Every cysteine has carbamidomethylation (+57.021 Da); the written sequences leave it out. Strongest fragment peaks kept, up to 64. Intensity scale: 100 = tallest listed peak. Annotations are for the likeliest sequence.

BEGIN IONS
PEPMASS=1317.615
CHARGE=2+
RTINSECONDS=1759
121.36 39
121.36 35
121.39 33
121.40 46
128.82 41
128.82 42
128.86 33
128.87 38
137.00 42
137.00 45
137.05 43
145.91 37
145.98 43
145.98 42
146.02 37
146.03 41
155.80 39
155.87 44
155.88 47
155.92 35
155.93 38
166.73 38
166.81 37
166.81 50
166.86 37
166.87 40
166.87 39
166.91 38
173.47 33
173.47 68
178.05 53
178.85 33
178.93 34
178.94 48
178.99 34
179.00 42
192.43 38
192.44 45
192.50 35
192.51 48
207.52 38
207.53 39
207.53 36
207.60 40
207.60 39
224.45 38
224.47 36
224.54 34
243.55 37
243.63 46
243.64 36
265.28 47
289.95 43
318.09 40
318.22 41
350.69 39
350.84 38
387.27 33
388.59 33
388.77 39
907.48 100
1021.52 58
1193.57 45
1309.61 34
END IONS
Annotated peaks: 318.22 is a(3) | 387.27 is y(3) | 907.48 is y(8) | 1021.52 is y(9) | 1193.57 is y(11)
Match: VVFGDVDFATNEFGDNPGNHDLVR (prob. 0.60)

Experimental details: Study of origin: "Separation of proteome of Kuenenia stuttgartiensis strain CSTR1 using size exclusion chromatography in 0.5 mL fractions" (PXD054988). The sample was prepared from Candidatus Kuenenia stuttgartensis. Experimental condition: run type: fraction series; strain: CSTR1; material: cell extract; extract: size exclusion fraction F3 (0.5 mL); fraction: F3. Enzyme used for proteolysis: trypsin. Precursors were fragmented using HCD; instrument: Orbitrap Fusion.